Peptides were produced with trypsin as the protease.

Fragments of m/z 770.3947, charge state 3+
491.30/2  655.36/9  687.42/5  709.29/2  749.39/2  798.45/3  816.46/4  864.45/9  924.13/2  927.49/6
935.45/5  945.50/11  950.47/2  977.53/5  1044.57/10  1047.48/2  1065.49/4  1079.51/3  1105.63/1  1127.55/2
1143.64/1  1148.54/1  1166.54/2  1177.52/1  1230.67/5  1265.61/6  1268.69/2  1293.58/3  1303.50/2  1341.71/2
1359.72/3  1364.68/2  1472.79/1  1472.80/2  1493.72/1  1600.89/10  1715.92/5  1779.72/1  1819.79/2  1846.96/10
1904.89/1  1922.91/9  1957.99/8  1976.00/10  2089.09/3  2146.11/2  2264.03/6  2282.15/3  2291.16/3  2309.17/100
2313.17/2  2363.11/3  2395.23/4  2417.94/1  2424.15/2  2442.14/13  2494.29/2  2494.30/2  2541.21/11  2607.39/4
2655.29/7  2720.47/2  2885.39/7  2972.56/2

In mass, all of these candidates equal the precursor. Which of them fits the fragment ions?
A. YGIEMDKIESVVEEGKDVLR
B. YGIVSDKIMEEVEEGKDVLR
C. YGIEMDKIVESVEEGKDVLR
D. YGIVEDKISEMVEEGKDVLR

YGIEMDKIESVVEEGKDVLR, candidate A.

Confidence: secure
Annotation: 2309.17 [precursor], 945.50 [y8], 1044.57 [y9], 1976.00 [y17], 1600.89 [y14], 1846.96 [y16], 1922.91 [b17], 1957.99 [y17-H2O], 1265.61 [b11], 927.49 [y8-H2O], 687.42 [y6], 1230.67 [y11], 1715.92 [y15], 816.46 [y7], 1079.51 [b9], 1359.72 [y12], 2089.09 [y18], 798.45 [y7-H2O], 2146.11 [y19], 1364.68 [b12], 1166.54 [b10], 1341.71 [y12-H2O], 1472.80 [y13], 950.47 [b8], 709.29 [b6], 1904.89 [b17-H2O], 1143.64 [y10], 1148.54 [b10-H2O], 1493.72 [b13]